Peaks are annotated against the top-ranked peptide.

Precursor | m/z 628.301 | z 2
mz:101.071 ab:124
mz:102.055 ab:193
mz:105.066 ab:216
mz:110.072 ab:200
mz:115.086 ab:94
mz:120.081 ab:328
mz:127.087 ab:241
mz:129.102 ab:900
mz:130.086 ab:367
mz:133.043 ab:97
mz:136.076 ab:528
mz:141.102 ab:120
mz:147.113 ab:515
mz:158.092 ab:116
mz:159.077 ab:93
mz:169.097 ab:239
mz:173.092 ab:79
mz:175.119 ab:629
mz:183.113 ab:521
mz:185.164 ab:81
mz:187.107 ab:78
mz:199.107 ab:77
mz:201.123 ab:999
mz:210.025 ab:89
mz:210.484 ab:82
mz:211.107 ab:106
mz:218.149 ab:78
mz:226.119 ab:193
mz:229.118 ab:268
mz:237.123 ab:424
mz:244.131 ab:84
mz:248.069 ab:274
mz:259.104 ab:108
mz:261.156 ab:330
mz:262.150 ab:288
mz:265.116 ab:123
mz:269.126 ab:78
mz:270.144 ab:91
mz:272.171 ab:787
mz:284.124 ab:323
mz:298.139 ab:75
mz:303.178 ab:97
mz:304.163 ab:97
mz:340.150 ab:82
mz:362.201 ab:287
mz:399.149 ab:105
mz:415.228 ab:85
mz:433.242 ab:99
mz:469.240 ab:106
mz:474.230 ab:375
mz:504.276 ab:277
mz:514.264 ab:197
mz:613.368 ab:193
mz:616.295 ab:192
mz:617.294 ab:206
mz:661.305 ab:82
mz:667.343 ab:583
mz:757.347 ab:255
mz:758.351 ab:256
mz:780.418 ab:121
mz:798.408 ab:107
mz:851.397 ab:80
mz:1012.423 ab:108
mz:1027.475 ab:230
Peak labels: 147.113 is y1 +K; 261.156 is y2 +N; 362.201 is y3 +T; 433.242 is y4 +A; 504.276 is y5 +A; 667.343 is y6 +Y; 780.418 is y7 +I; 1027.475 is y9 +SC(cam); 229.118 is b2 +EV; 129.102 is y1-H2O; 130.086 is y1-NH3; 244.131 is y2-NH3; 415.228 is y4-H2O; 211.107 is b2-H2O; 298.139 is b3-H2O; 102.055 is a1; 201.123 is a2; 133.043 is imm(C(cam)); 136.076 is imm(Y)
Possible sequences:
  EVSC(cam)IYAATNK, 0.99
Mods: carbamidomethylation on C4
Intensity explained: 41%
Neutral mass: 1254.587 Da

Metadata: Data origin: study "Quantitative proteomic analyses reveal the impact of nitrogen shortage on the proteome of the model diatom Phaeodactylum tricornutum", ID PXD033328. Species of origin: Phaeodactylum tricornutum. Experimental condition: strain: Pt1 CCMP2561; material: cells; time: 7 days. Peptides were generated by digestion with trypsin. Setup: Q Exactive HF, HCD.